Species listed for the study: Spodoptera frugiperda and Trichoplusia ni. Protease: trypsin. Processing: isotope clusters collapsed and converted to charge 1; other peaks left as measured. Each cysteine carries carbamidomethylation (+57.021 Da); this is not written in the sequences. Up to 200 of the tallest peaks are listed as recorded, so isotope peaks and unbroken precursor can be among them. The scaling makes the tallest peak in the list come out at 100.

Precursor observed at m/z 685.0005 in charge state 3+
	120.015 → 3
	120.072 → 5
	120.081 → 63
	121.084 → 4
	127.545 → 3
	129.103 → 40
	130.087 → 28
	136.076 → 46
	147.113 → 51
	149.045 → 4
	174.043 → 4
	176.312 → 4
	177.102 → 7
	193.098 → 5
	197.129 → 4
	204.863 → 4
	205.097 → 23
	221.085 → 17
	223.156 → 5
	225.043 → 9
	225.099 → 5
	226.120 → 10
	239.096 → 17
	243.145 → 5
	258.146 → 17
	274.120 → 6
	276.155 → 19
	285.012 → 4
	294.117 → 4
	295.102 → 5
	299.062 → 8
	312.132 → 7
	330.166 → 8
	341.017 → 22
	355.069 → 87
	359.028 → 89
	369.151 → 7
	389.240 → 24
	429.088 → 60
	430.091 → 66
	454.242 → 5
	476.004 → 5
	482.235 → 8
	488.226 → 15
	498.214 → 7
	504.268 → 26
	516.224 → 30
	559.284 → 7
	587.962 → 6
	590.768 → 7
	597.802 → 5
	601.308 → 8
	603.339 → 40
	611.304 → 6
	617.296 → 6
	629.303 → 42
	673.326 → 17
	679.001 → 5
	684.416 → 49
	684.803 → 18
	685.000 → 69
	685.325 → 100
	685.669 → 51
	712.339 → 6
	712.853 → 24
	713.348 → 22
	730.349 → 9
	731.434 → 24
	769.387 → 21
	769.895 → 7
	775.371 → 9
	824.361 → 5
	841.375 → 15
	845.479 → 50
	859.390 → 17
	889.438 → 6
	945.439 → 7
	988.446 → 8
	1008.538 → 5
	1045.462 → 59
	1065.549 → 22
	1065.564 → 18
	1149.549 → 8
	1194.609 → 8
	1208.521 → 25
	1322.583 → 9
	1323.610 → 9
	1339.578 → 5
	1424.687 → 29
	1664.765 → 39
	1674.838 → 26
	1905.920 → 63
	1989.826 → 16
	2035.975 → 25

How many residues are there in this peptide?
The peptide is 18 residues long.

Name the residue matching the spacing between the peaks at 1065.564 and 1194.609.
Observed 129.045, residue mass 129.043, matched to glutamate (E).

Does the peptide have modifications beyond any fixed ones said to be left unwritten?
No.

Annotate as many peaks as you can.
y1	147.113
y2	276.155
y3	389.240
y4	504.268
y5	603.339
y6	731.434
y7	845.479
y8	1008.538
y9	1065.564
y10	1194.609
y10^2+	597.802
y12	1424.687
y12^2+	712.853
y13^2+	769.387
y14	1674.838
y15^3+	587.962
y17	1905.920
b2	205.097
b5	516.224
b6	629.303
b7	730.349
b8	859.390
b9	988.446
b10	1045.462
b11	1208.521
b12	1322.583
b14^2+	775.371
b15	1664.765
b16^2+	889.438
y1-18	129.103
y1-17	130.087
y2-18	258.146
b3-18	274.120
b5-18	498.214
b6-18	611.304
b7-18	712.339
b8-18	841.375
b15-17^2+	824.361
b17-17^2+	945.439
a2	177.102
a5	488.226
a6	601.308
prec-18^3+	679.001
prec^3+	685.000
internal SH	225.099
internal NK	243.145
internal SSH	312.132
internal GSSH	369.151
Imm-F	120.081
Imm-Y	136.076
Imm-F M+1	121.084
y13^2+ M+1	769.895

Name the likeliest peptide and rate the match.
- FGSSHITEEGYNKVDLEK | very strong, 99%